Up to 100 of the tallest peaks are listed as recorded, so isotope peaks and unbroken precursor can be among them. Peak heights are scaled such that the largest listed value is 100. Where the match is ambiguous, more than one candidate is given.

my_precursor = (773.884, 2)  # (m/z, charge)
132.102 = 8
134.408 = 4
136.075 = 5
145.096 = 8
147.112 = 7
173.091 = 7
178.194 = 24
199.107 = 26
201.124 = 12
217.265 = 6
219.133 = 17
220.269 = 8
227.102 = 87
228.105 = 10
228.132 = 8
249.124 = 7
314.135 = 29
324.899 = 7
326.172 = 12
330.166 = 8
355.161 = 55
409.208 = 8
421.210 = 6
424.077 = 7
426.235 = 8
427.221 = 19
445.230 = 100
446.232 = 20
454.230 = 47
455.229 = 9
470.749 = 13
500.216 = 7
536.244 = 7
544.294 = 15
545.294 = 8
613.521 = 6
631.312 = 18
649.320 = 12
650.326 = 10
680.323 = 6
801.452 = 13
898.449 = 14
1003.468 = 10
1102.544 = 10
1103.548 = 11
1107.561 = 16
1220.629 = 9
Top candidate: TAFTDLPEQVPESI (0.99)
PTMs: none
Chemical formula: C69H107N15O25
Theoretical neutral mass: 1545.7563 Da
Bonds covered: 8 of 13
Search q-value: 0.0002
Protein match: Beta-1-syntrophin (SNTB1, Q13884)
Protein's organism: Homo sapiens
Residues whose order the peaks leave open: T1-A2, F3-T4, P7-Q9, P11-E12
Fragment ions: y(1) (132.10), a(2) (145.10), b(2) (173.09), y(2)-H2O (201.12), y(2) (219.13), internal PES (314.14), internal DLP (326.17), y(3)-H2O (330.17), internal PEQ (355.16), b(4) (421.21), y(4)-H2O (427.22), y(4) (445.23), y(4) M+1 (446.23), internal PEQV (454.23), b(5) (536.24), y(5) (544.29), y(5) M+1 (545.29), b(6)-H2O (631.31), b(6) (649.32), b(6) M+1 (650.33), internal PEQVPE (680.32), y(8) (898.45), b(9) (1003.47), b(10) (1102.54), b(10) M+1 (1103.55)

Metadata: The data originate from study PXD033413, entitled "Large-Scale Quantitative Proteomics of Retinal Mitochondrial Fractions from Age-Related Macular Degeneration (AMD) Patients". Sample origin: Homo sapiens. Sample conditions: material: retinal pigment epithelium, organelle-enriched fraction; clinical group: no AMD (Minnesota Grading System stage 1). The enzyme used for digestion was trypsin. Analysis was carried out on Orbitrap Fusion Lumos.